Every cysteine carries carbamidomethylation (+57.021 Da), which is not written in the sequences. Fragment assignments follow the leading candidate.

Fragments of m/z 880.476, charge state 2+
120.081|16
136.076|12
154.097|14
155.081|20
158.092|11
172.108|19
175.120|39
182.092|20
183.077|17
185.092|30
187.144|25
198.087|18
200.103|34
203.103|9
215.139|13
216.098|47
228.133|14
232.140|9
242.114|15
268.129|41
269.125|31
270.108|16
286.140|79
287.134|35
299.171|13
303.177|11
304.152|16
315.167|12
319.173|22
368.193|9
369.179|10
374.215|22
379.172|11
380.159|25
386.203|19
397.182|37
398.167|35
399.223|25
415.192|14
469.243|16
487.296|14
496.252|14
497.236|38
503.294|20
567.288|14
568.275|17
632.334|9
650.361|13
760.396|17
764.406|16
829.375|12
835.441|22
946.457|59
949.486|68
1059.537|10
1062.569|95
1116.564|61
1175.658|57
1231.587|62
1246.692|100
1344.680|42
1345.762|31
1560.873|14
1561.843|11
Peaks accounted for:
m/z 175.120: y1+
m/z 303.177: y2+
m/z 374.215: y3+
m/z 487.296: y4+
m/z 650.361: y5+
m/z 764.406: y6+
m/z 835.441: y7+
m/z 949.486: y8+
m/z 1062.569: y9+
m/z 1175.658: y10+
m/z 1246.692: y11+
m/z 1345.762: y12+
m/z 1560.873: y14+
m/z 200.103: b2+
m/z 287.134: b3+
m/z 415.192: b4+
m/z 158.092: y1-NH3+
m/z 182.092: b2-H2O+
m/z 183.077: b2-NH3+
m/z 269.125: b3-H2O+
m/z 270.108: b3-NH3+
m/z 397.182: b4-H2O+
m/z 398.167: b4-NH3+
m/z 496.252: b5-H2O+
m/z 497.236: b5-NH3+
m/z 567.288: b6-H2O+
m/z 568.275: b6-NH3+
m/z 172.108: a2+
m/z 198.087: internal SQ-H2O
m/z 216.098: internal SQ
m/z 228.133: internal QV
m/z 299.171: internal QVA
m/z 315.167: internal SQV
m/z 386.203: internal ASQV
m/z 136.076: immonium Y
Potential peptides:
#1 QASQVAILNANYIAQR	99%
Modifications: none
Chemical formula: C76H126N24O24
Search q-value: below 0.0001
Protein match: Glycine dehydrogenase (decarboxylating) (gcvP, B4F0N7)
Residues: 779-794

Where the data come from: Species listed for the study: Candida albicans and Proteus mirabilis HI4320. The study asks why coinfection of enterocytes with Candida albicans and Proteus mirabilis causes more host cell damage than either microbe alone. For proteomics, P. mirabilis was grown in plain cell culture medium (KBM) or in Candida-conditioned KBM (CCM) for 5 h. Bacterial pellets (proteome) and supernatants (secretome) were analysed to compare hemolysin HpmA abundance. Digest: trypsin. The instrument used was Q Exactive HF.